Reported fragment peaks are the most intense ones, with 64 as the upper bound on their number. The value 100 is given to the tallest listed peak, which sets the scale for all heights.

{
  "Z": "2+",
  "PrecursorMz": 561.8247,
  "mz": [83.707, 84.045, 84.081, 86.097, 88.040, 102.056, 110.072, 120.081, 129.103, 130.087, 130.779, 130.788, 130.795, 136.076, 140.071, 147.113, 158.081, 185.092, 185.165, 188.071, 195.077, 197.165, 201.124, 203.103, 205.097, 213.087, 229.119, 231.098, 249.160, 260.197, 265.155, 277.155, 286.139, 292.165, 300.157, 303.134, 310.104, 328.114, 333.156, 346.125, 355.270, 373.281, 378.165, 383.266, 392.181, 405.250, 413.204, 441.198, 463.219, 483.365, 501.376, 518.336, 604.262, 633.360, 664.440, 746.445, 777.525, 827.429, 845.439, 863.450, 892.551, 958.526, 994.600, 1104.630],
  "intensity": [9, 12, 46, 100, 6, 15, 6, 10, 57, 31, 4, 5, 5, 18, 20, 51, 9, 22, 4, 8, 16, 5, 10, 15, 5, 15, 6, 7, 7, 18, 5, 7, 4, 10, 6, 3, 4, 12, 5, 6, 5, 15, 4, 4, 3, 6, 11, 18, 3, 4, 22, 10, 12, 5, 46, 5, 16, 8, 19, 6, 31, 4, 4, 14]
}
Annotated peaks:
m/z 84.045: imm E-H2O
m/z 84.081: imm K-NH3
m/z 86.097: imm L/I
m/z 88.040: imm D
m/z 102.056: a1+
m/z 129.103: y1-H2O+
m/z 130.087: y1-NH3+
m/z 136.076: imm Y
m/z 147.113: y1+
m/z 201.124: int(DL-CO)
m/z 203.103: a2+
m/z 213.087: b2-H2O+
m/z 229.119: int(DL)
m/z 231.098: b2+
m/z 249.160: int(LY-CO)
m/z 260.197: y2+
m/z 277.155: int(LY)
m/z 292.165: int(YK)
m/z 328.114: b3-H2O+
m/z 346.125: b3+
m/z 355.270: y3-H2O+
m/z 373.281: y3+
m/z 392.181: int(DLY)
m/z 405.250: int(LYK)
m/z 441.198: b4-H2O+
m/z 483.365: y4-H2O+
m/z 501.376: y4+
m/z 518.336: int(LYKL)
m/z 604.262: b5-H2O+
m/z 664.440: y5+
m/z 777.525: y6+
m/z 845.439: b7-H2O+
m/z 863.450: b7+
m/z 892.551: y7+
m/z 958.526: b8-H2O+
ID: ETDLYKLLK [0.99]
Modifications: none | Formula: C52H87N11O16 | Calculated monoisotopic mass: 1121.6332 Da | Mass error: +1.4 ppm | Bond coverage: 7 of 8

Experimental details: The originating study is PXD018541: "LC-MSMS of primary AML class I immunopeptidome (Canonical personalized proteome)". The origin of the sample is Homo sapiens. Conditions of this sample: material: leukemic blasts; clinical group: acute myeloid leukemia; extract: MHC class I peptides. Digestion protocol: none (no protease). Note that the instrument was Q Exactive HF.